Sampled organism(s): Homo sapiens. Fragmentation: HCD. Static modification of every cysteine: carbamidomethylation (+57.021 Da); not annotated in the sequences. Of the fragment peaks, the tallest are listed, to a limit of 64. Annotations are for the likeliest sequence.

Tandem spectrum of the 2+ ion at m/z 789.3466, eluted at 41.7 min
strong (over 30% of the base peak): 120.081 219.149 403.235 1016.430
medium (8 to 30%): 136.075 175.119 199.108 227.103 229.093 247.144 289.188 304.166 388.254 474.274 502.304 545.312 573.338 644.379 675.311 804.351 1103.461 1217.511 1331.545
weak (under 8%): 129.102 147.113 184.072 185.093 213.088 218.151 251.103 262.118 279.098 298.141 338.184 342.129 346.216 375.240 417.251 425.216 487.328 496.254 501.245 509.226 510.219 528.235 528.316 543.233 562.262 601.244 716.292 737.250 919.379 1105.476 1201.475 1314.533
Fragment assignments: 120.081 = F immonium, 136.075 = Y immonium, 175.119 = y1+, 185.093 = internal SP, 213.088 = internal PD, 219.149 = a2+, 229.093 = internal NN, 247.144 = b2+, 251.103 = internal SY, 262.118 = internal FN, 338.184 = y2+, 342.129 = internal PDE, 501.245 = y3+, 543.233 = y9-H2O++, 562.262 = b5+, 675.311 = y5+, 804.351 = y6+, 919.379 = y7+, 1016.430 = y8+, 1103.461 = y9+, 1217.511 = y10+, 1314.533 = y11-NH3+, 1331.545 = y11+
Peptide call: VFNNSPDESSYYR
P(correct): 0.99
Mods: none; Formula: C69H96N18O25; Explained intensity: 56%; Bonds covered: 10 of 12; Precursor neutral mass: 1576.679 Da